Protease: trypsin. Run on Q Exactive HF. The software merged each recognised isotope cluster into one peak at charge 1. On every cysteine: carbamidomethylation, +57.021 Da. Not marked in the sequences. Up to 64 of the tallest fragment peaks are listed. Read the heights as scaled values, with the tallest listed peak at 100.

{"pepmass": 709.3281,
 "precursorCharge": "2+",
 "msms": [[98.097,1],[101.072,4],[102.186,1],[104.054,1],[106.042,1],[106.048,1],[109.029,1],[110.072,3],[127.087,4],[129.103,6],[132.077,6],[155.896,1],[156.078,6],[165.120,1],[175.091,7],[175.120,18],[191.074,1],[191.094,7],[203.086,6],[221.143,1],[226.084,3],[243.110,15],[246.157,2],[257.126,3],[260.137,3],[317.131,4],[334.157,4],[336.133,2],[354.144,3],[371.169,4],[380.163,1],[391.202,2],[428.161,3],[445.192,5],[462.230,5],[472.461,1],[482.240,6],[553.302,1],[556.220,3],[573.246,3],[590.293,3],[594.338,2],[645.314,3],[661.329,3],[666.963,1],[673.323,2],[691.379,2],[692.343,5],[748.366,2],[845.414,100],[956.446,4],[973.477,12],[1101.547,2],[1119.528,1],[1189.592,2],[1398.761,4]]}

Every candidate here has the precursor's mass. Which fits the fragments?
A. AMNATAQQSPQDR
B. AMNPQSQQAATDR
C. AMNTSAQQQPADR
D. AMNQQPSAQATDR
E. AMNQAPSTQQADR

AMNQQPSAQATDR (D). A count of matched b and y ions gives 4 for A, 6 for B, 4 for C, 12 for D and 6 for E.

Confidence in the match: firm
Peaks accounted for:
175.120  y1
391.202  y3
462.230  y4
590.293  y5
661.329  y6
748.366  y7
845.414  y8
973.477  y9
1101.547  y10
203.086  b2
317.131  b3
445.192  b4
573.246  b5
956.446  y9-NH3
428.161  b4-NH3
556.220  b5-NH3
175.091  a2
243.110  NQ internal
257.126  QQ internal
371.169  NQQ internal
101.072  imm. Q
104.054  imm. M